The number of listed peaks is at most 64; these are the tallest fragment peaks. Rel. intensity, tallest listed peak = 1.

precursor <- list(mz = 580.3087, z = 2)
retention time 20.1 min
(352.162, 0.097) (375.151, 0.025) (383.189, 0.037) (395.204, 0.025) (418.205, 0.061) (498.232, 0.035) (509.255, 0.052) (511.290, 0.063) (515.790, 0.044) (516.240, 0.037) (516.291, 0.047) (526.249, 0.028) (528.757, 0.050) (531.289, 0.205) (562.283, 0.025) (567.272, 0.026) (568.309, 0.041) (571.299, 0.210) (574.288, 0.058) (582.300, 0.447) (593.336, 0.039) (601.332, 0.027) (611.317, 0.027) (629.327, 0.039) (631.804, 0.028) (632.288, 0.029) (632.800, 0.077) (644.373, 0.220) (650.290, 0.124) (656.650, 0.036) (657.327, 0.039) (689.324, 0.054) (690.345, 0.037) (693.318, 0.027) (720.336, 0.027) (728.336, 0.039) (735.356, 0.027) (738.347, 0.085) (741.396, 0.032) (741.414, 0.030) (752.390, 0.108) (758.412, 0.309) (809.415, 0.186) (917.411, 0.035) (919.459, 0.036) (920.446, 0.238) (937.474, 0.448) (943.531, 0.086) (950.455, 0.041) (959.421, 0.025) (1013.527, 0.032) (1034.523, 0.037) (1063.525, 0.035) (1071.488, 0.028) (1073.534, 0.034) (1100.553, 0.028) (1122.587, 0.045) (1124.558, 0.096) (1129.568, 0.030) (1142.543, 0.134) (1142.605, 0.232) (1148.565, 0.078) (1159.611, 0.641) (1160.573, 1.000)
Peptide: ESGKNIIQDR (99%)
Elemental formula: C47H82N16O18
Calculated mass: 1158.5993 Da
Cleavages seen: 6 of 9
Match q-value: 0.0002
Order not fixed by the main ion series: G3-K4, Q8-R10
Fragment assignments: y3 at 418.205, b5-H2O at 498.232, y9(2+) at 515.790, b5 at 516.240, y9(2+) M+1 at 516.291, y4 at 531.289, precursor-H2O(2+) at 571.299, a6 at 601.332, b6-H2O at 611.317, b6 at 629.327, y5 at 644.373, y6-NH3 at 741.396, y6 at 758.412, y8 at 943.531, y9-NH3 at 1013.527, precursor at 1159.611

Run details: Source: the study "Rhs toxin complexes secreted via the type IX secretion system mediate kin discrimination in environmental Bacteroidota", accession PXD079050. The sample was prepared from Chryseobacterium nematophagum. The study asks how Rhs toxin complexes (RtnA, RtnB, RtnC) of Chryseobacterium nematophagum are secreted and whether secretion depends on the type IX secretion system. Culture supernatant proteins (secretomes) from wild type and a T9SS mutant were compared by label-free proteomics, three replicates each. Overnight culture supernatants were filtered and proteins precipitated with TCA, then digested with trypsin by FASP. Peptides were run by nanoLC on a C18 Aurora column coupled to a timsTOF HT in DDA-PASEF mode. Protein digestion was performed with trypsin. The mass spectrometer used for acquisition was timsTOF HT.